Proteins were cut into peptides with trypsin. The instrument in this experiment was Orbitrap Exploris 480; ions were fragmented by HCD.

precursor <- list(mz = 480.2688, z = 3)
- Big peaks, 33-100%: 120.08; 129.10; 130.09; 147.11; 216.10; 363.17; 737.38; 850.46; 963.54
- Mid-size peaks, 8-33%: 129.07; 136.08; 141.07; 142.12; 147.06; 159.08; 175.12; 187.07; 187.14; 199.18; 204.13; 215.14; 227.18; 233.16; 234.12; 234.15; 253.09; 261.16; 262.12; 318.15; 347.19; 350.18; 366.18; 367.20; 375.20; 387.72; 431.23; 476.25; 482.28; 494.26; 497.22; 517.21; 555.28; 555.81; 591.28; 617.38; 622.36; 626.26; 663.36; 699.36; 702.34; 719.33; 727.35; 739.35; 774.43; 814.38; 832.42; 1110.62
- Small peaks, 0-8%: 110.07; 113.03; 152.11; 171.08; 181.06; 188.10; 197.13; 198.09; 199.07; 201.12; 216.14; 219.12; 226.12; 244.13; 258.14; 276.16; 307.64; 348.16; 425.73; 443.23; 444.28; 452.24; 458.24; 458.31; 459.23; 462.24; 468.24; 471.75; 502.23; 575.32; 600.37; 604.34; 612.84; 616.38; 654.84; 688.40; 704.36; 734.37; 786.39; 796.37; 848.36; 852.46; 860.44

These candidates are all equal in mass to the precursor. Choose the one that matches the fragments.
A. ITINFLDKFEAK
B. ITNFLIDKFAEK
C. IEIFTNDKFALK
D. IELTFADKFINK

Select B (ITNFLIDKFAEK). Number of matched b and y ions: 10 for A, 16 for B, 3 for C and 4 for D.

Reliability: high
Assigned peaks: 147.11 y1, 276.16 y2, 347.19 y3, 494.26 y4, 622.36 y5, 737.38 y6, 850.46 y7, 425.73 y7^2+, 963.54 y8, 482.28 y8^2+, 1110.62 y9, 555.81 y9^2+, 612.84 y10^2+, 663.36 y11^2+, 215.14 b2, 476.25 b4, 129.10 y1-H2O, 130.09 y1-NH3, 258.14 y2-H2O, 604.34 y5-H2O, 654.84 y11-NH3^2+, 197.13 b2-H2O, 458.24 b4-H2O, 187.14 a2, 348.16 int(FAE), 363.17 int(TNF), 375.20 int(NFL), 462.24 int(DKFA), 120.08 imm F
Another precursor seems to contribute: DHIMEIFSTYGK (3+, m/z 480.90): 204.13 y2, 253.09 b2, 366.18 b3, 367.20 y3, 468.24 y4, 497.22 b4, 555.28 y5, 626.26 b5, 702.34 y6, 739.35 b6